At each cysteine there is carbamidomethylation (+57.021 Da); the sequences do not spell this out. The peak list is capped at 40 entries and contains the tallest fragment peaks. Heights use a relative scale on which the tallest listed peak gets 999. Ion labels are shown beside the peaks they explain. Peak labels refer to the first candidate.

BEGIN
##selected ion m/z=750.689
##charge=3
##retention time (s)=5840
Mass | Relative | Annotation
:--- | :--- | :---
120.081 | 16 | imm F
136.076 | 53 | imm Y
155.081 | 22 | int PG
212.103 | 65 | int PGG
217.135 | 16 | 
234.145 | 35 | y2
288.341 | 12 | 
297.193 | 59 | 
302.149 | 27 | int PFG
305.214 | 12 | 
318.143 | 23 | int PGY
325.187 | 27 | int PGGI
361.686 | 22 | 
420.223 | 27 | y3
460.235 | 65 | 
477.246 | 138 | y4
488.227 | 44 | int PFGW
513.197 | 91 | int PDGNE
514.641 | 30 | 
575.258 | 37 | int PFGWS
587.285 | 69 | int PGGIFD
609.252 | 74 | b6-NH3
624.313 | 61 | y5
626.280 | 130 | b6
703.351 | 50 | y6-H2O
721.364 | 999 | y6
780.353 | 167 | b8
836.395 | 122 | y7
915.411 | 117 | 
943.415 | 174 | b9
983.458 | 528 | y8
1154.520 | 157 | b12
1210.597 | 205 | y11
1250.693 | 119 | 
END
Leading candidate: LPDGNEPGYPGGIFDPFGWSK [secure]
Formula: C106H144N24O31; Intensity explained: 88%; Backbone bonds with an ion: 12 of 20; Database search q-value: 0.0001; Observed mass: 2249.045 Da

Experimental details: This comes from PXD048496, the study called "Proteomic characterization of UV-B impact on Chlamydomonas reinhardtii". organism=Chlamydomonas reinhardtii. Digestion of the proteins employed trypsin. These spectra were measured on Q Exactive HF.